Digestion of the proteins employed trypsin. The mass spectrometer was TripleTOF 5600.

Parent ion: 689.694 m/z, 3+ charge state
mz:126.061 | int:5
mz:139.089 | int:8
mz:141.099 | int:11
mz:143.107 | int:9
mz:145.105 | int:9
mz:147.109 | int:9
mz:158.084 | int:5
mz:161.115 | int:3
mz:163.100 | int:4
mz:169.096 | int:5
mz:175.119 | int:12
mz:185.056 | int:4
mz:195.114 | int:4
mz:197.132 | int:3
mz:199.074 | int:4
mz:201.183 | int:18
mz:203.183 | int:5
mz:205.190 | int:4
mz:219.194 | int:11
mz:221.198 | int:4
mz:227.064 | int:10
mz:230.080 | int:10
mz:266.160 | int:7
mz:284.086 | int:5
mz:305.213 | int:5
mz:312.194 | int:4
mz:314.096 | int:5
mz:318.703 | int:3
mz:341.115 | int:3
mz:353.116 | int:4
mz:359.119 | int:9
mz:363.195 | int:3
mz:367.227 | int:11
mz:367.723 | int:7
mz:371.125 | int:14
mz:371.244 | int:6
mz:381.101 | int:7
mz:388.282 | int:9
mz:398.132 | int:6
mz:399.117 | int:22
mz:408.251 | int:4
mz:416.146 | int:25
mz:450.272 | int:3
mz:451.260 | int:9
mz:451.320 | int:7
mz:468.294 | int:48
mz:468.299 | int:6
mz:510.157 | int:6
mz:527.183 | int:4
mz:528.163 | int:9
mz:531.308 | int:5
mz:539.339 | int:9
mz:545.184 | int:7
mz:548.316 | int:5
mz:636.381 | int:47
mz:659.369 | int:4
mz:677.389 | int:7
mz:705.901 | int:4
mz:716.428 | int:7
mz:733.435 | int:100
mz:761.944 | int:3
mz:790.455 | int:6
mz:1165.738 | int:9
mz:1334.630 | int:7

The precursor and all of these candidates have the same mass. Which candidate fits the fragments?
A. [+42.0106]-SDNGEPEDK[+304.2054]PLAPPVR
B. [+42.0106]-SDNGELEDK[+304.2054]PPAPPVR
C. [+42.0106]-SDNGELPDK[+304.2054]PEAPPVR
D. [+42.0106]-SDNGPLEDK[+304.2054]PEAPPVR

B ([+42.0106]-SDNGELEDK[+304.2054]PPAPPVR). How many b and y ions match? 8 for A, 13 for B, 8 for C and 6 for D.

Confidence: 99%
Fragment annotation: [(175.119, "y1"), (371.244, "y3"), (468.294, "y4"), (539.339, "y5"), (636.381, "y6"), (733.435, "y7"), (367.227, "y7^2"), (1165.738, "y8"), (761.944, "y11^2"), (359.119, "b3"), (416.146, "b4"), (545.184, "b5"), (1334.630, "b9"), (451.260, "y4-NH3"), (227.064, "b2-H2O"), (341.115, "b3-H2O"), (398.132, "b4-H2O"), (399.117, "b4-NH3"), (527.183, "b5-H2O"), (528.163, "b5-NH3"), (169.096, "int. PA"), (195.114, "int. PP"), (305.213, "tag ion")]